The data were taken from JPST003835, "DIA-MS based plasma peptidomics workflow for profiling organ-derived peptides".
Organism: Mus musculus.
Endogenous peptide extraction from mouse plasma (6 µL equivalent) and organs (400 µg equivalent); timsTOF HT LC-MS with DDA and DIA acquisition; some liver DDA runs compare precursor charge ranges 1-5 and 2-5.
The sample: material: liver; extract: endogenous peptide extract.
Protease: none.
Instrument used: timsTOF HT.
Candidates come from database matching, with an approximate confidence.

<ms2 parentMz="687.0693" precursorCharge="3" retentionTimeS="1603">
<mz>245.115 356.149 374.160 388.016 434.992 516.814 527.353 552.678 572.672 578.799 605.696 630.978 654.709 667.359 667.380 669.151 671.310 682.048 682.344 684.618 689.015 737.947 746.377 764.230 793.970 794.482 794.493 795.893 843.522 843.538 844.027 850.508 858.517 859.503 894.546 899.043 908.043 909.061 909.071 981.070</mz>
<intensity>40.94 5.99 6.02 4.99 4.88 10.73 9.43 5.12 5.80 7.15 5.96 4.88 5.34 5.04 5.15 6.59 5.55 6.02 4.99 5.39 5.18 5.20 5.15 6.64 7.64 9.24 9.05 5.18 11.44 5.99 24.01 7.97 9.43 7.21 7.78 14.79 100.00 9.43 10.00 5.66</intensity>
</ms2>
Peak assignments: 245.12 is y2; 374.16 is y3; 843.52 is b16++; 908.04 is b17++; 356.15 is y3-H2O; 667.36 is y6-H2O; 899.04 is b17-H2O++
Assignment: VPALVHKDTVVKSVIVEPE
Confidence: 60%
Measured neutral mass: 2058.186 Da